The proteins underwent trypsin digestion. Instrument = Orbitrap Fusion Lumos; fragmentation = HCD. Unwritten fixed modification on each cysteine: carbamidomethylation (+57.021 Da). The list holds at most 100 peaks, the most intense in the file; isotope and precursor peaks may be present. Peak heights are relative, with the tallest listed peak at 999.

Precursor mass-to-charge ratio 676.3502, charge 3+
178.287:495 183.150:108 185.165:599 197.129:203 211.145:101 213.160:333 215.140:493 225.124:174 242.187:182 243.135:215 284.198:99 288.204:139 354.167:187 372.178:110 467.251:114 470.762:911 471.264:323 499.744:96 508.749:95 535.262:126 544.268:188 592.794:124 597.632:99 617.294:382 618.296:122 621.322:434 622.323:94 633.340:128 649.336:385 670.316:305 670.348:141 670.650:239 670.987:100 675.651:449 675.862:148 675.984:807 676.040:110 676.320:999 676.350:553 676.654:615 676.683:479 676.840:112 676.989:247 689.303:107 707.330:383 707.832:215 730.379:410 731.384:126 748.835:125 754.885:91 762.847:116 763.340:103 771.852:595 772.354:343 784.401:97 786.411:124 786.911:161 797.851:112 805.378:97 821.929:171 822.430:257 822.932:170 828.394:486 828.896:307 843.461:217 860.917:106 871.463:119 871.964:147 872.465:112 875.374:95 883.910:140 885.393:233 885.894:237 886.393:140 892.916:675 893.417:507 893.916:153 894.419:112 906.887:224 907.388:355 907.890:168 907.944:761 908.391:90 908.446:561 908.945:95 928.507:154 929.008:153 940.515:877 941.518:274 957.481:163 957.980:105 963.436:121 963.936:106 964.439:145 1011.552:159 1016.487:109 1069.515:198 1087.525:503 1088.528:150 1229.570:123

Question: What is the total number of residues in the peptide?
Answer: Its length is 17 residues.

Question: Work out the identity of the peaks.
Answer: 183.150 internal PL-CO, 185.165 a2, 211.145 internal PL, 213.160 b2, 215.140 internal VE[+14.0157]-CO, 225.124 internal VE[+14.0157]-H2O, 243.135 internal VE[+14.0157], 284.198 internal LIG, 470.762 y8(2+), 471.264 y8(2+)+i, 499.744 b8-H2O(2+), 508.749 b8(2+), 535.262 b9-H2O(2+), 544.268 b9(2+), 592.794 b10(2+), 617.294 y5, 618.296 y5+i, 649.336 b11(2+), 670.348 p-H2O(3+), 676.350 p(3+), 676.683 p(3+)+i, 730.379 y6, 731.384 y6+i, 754.885 y13(2+), 784.401 b6, 843.461 y7, 907.944 y15(2+), 908.446 y15(2+)+i, 908.945 y15(2+)+2i, 940.515 y8, 941.518 y8+i, 957.481 y16(2+), 957.980 y16(2+)+i, 1011.552 y9, 1016.487 b8, 1069.515 b9-H2O, 1087.525 b9, 1088.528 b9+i

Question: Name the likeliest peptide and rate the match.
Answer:
1. LVE[+14.0157]YHQMTAPLIGYYSK, probability 90%